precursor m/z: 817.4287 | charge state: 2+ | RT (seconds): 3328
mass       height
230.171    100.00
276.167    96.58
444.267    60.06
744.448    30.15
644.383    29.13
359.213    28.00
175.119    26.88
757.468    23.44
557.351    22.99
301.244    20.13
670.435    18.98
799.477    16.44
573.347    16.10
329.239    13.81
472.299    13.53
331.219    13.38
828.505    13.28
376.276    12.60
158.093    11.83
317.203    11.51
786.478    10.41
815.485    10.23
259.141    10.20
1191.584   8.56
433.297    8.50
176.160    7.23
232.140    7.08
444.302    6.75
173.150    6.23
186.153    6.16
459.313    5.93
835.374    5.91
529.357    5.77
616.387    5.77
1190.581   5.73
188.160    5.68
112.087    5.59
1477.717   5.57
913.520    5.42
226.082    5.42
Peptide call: (tmt)-VDILENQAMDTR
Estimated confidence: very high
Also possible: -
PTMs: a TMT 6/10/11-plex tag on the N-terminus
Calculated mass: 1632.8344 Da
Intensity explained: 59%
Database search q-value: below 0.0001
Order not shown by the fragments: Q7-D10
Interpreted peaks:
  230.171 intact tag
  276.167 y2+
  444.267 b2+
  175.119 y1+
  557.351 b3+
  301.244 a1+
  670.435 b4+
  799.477 b5+
  329.239 b1+
  158.093 y1-NH3+
  259.141 y2-NH3+
  835.374 y7+
  529.357 a3+
  1190.581 y10+
  112.087 R-NH3 immonium
  913.520 b6+

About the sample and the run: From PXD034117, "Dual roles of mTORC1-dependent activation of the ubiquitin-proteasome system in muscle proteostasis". Species of origin: Mus musculus. Sample details: material: skeletal muscle. Proteolytic enzyme: trypsin. Recorded on Q Exactive HF.